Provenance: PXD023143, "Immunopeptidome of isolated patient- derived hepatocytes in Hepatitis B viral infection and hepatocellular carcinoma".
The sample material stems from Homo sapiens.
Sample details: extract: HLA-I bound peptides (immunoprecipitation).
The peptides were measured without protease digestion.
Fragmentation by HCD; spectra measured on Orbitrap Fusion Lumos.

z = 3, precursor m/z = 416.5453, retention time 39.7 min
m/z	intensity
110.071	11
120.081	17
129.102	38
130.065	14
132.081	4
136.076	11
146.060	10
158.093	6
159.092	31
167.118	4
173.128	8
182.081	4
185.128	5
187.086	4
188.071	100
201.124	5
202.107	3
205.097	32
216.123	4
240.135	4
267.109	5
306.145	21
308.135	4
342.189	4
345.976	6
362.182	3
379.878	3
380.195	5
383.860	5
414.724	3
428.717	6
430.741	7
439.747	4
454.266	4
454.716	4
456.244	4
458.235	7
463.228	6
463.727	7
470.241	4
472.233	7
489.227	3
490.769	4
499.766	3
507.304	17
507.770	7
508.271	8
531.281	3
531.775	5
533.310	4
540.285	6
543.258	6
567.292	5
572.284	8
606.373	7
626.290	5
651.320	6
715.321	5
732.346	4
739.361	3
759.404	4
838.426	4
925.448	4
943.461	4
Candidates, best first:
#1 NARM[Oxidation]PEKVTW, probability 99%
Mass error: +1.0 ppm | Cleavages seen: 7 of 9 | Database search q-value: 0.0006
Peak assignments: a2 (158.093); immonium W (159.092); y1-H2O (187.086); y1 (205.097); y2 (306.145); b3 (342.189); int. PEKV (454.266); b8-NH3 2+ (463.228); b8-NH3 2+ isotope (463.727); int. ARM[Oxidation]P (472.233); b4 (489.227); y8 2+ (531.775); y4 (533.310); y9 2+ (567.292); b6-CH4SO (651.320); b6 (715.321); y6 (759.404); b8-NH3 (925.448)